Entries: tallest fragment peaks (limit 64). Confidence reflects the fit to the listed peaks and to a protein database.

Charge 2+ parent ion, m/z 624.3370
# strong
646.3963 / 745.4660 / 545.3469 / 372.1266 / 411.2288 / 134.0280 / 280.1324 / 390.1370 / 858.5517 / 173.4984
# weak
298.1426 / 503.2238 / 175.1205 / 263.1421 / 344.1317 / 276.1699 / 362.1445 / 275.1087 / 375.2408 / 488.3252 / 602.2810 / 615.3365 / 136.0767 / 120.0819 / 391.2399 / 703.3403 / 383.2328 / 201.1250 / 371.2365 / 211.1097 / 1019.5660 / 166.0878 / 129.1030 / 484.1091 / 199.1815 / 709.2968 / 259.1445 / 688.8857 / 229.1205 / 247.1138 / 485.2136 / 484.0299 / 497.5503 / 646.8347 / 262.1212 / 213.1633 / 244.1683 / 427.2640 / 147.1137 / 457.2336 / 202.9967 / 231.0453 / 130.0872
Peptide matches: {"(fo)-LSC(cm)LVTGLVTR": 0.85, "LS(fo)C(cm)LVTGLVTR": 0.05}
The doubt is over which residue is modified.
Mods: formylation on the N-terminus and carboxymethylation on C3 | Precursor mass error: +0.3 ppm | Intensity explained: 66% | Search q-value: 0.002 | Neutral mass: 1246.659 Da
Fragment matches for the leading candidate: 175.12 (y1) | 201.13 (a2) | 211.11 (b2-H2O) | 213.16 (internal LV) | 229.12 (b2) | 247.11 (internal C(cm)L-CO) | 259.14 (y2-NH3) | 275.11 (internal C(cm)L) | 276.17 (y2) | 362.14 (a3) | 371.24 (internal LVTG) | 372.13 (b3-H2O) | 375.24 (y3) | 390.14 (b3) | 485.21 (b4-H2O) | 488.33 (y4) | 503.22 (b4) | 545.35 (y5) | 615.34 (precursor-H2O(2+)) | 646.40 (y6) | 703.34 (b6) | 745.47 (y7) | 858.55 (y8) | 1019.57 (y9)

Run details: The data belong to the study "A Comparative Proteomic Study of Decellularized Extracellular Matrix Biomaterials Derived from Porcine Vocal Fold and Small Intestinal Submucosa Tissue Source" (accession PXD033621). The material is from Sus scrofa. Sample conditions: material: small intestinal submucosa; treatment: decellularized (commercial). Cleavage enzyme: trypsin. The experiment used Orbitrap Fusion as its mass spectrometer.